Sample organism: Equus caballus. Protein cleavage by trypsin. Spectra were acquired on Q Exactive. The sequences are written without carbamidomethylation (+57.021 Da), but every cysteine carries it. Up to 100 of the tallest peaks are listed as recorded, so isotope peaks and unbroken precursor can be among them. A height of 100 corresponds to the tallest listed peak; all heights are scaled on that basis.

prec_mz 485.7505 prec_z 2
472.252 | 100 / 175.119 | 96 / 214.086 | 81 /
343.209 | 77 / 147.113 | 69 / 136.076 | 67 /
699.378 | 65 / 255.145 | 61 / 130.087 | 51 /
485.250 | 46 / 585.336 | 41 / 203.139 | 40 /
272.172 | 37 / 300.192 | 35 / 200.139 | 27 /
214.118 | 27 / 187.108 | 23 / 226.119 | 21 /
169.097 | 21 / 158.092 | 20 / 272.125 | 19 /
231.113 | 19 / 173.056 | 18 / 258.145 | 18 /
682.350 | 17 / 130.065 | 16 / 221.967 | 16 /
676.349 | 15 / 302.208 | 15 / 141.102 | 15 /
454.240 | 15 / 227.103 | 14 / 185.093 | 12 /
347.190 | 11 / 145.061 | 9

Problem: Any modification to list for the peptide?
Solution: No, none.

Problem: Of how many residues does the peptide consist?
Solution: Residues: 9.

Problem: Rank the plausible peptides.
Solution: GDVNIEAPR (almost certain)

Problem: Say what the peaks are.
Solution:
175.119 y(1)
272.172 y(2)
343.209 y(3)
472.252 y(4)
585.336 y(5)
699.378 y(6)
173.056 b(2)
272.125 b(3)
158.092 y(1)-NH3
255.145 y(2)-NH3
454.240 y(4)-H2O
682.350 y(6)-NH3
145.061 a(2)
141.102 int AP-CO
169.097 int AP
214.118 int VN

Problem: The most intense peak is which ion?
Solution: m/z 472.252 represents y(4), namely the last 4 residues (EAPR), charge 1+.